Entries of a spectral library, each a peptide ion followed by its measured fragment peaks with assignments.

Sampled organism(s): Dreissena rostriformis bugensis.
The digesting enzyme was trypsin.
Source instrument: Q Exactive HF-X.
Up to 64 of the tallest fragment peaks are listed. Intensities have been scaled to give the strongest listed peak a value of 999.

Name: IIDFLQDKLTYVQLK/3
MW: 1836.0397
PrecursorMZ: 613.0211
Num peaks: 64
101.07 105 imm Q
110.07 41
120.08 282 imm F
129.10 306 y1-H2O
130.09 112 y1-NH3
136.08 157 imm Y
147.11 220 y1
159.09 39
175.12 55
199.18 999 a2
201.12 59 int. ID-CO
215.14 39 int. LT
226.12 38
227.18 203 b2
228.13 70 int. VQ
229.12 58 int. ID
233.17 77 int. FL-CO
235.11 265 int. DF-CO
242.15 113 int. LQ
242.19 49 y2-H2O
244.09 33 int. QD
244.13 35 int. DK
260.20 162 y2
261.16 55 int. FL
263.10 379 int. DF
265.12 43 int. TY
338.18 39
342.20 60 b3
357.18 53 int. LQD
370.24 88 y3-H2O
371.23 101 y3-NH3
376.19 198 int. IDF
388.25 103 y3
409.66 57
409.71 42
461.27 43
468.25 35
487.32 89 y4
499.76 32
504.24 34
609.35 59 y10-H2O²⁺
609.84 109 y10-NH3²⁺
618.35 53 y10²⁺
650.38 116 y5
674.89 124 y11²⁺
720.39 57
732.34 32
748.42 106 y12²⁺
751.44 172 y6
805.94 211 y13²⁺
848.46 49
860.45 62
862.48 109 y14²⁺
864.52 175 y7
943.49 38
961.51 94
992.61 91 y8
1107.65 162 y9
1108.63 92
1124.55 39
1218.68 73 y10-NH3
1223.61 43
1235.69 71 y10
1237.68 44
Reliability: 99%

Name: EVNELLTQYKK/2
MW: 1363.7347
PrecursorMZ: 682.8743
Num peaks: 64
101.07 288 imm Q
102.06 270 a1
110.07 269
120.08 187
129.10 875 y1-H2O
130.09 217 y1-NH3
136.08 593 imm Y
147.11 304 y1
155.08 156
159.11 132
175.12 320
183.11 404
183.15 131
187.07 203
187.11 134
200.10 306
201.12 999 a2
210.03 130
211.11 188 b2-H2O
213.09 126
216.10 165
221.09 270
226.08 115
226.12 194
229.12 264 b2
230.11 167
231.10 230
241.08 196
244.09 472
259.09 158
275.21 198 y2
292.17 182
312.12 190
325.15 318 b3-H2O
329.15 177
338.18 137
343.16 136 b3
350.14 191
357.18 177 int. NEL
437.17 165
438.27 187 y3
440.18 118
454.19 255 b4-H2O
466.24 163
472.20 143 b4
552.19 145
577.29 148
595.28 349
609.38 156
667.38 537 y5
708.37 378
780.46 571 y6
819.41 133
837.41 543
893.55 449 y7
894.54 172
908.45 874
1005.47 123
1019.48 184
1022.57 130
1036.51 225
1048.40 170
1107.55 272
1136.63 313 y9
Reliability: 99%

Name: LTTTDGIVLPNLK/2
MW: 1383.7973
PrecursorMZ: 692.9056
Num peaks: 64
101.07 275
102.06 72
110.07 115
120.08 257
129.07 76
129.10 326 y1-H2O
130.09 100 y1-NH3
131.08 107
136.08 369
142.12 71
147.11 161 y1
159.08 165
159.09 73
175.12 117
181.10 75
183.08 78
183.15 90
185.09 161
187.14 260 a2
197.13 252 b2-H2O
199.11 94
199.18 81
200.10 162
200.14 77
201.12 90
203.10 71
204.13 80
210.03 85
211.14 73
212.10 117
214.16 71
215.14 182 b2
228.13 91
230.11 84
242.15 72
260.20 113 y2
274.19 129
286.14 87 int. DGI
287.13 201
294.18 158
298.18 123 b3-H2O
300.12 71
312.19 169
325.19 186 int. LPN
397.28 94
425.27 131
454.27 87 y4-NH3
471.29 999 y4
584.38 242 y5
683.45 359 y6
803.44 100
853.55 207 y8
860.46 154
910.48 121
968.59 155 y9
973.54 78
976.48 94
1039.53 104
1069.63 107 y10
1070.61 115
1139.56 99
1170.67 86 y11
1186.59 79
1252.64 84
Reliability: 99%

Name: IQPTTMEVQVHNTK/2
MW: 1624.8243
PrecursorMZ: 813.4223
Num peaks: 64
110.07 212 imm H
126.06 82
129.10 353 y1-H2O
131.12 639
136.08 193
138.05 107
147.11 132 y1
171.11 231 int. PT-CO
173.13 215
175.12 90
181.10 163 int. PT-H2O
187.09 94
188.11 81
199.11 246 int. PT
201.12 106
204.09 124
208.10 92
213.99 150
214.16 130 a2
225.12 443 b2-NH3
233.10 100 int. TM
240.10 90
242.15 693 b2
248.16 137 y2
252.11 148 int. HN
282.14 380 int. PTT-H2O
300.15 204 int. PTT
301.56 105
362.14 166 int. TME
362.20 320 y3
409.97 83
410.03 133
460.24 80
499.26 668 y4
518.23 91
542.23 100
560.24 266 int. PTTME
573.24 85
593.80 140 y10²⁺
598.33 301 y5
640.31 102
644.33 95
644.81 85
659.31 132 int. PTTMEV
684.34 135
692.85 723 y12²⁺
709.36 103 y6-NH3
726.39 293 y6
747.86 204 y13-H2O²⁺
787.38 116
796.38 152
825.45 465 y7
936.48 121 y8-H2O
954.50 387 y8
995.48 89
1023.49 163
1085.54 389 y9
1137.55 151
1186.57 448 y10
1187.59 202
1287.64 169 y11
1366.67 165 y12-H2O
1367.67 209 y12-NH3
1384.69 999 y12
Reliability: 99%